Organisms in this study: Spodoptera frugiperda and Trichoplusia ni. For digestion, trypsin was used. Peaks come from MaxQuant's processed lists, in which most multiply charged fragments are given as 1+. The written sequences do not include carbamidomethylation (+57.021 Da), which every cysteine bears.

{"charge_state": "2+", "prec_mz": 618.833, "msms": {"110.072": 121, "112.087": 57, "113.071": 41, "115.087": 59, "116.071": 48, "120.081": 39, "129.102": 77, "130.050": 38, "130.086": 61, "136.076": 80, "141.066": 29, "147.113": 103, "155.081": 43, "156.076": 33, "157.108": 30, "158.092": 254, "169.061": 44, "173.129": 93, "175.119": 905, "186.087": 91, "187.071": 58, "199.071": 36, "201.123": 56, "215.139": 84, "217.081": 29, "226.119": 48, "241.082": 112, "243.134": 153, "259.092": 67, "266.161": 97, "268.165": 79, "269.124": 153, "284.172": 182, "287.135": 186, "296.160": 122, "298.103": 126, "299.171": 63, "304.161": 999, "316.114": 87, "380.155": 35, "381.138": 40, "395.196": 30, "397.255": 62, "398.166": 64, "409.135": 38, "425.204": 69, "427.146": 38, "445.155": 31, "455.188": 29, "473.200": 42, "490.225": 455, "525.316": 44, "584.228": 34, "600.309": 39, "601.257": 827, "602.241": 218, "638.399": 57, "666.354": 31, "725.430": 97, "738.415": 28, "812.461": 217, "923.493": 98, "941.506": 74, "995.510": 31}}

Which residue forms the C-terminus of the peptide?
Lysine, written K.

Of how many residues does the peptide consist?
The peptide is 11 residues long.

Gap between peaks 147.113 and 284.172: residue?
The gap equals 137.059 and corresponds to histidine (H), which has a residue mass of 137.059.

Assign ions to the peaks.
| m/z | ion |
|---|---|
| 147.11 | y1 +K |
| 284.17 | y2 +H |
| 397.26 | y3 +L |
| 525.32 | y4 +Q |
| 638.40 | y5 +L |
| 725.43 | y6 +S |
| 812.46 | y7 +S |
| 941.51 | y8 +E |
| 296.16 | b3 +[Gln->pyro-Glu]-QAL |
| 425.20 | b4 +E |
| 129.10 | y1-H2O |
| 130.09 | y1-NH3 |
| 266.16 | y2-H2O |
| 923.49 | y8-H2O |
| 155.08 | a2 |
| 268.17 | a3 |
| 110.07 | imm. H |

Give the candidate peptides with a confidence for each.
[Gln->pyro-Glu]-QALESSLQLHK
Estimated probability: 99%
Alternatives: none

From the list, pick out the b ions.
b3 and b4.

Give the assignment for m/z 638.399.
The peak at m/z 638.399 comes from y5, that is, the last 5 residues (LQLHK), charge 1+.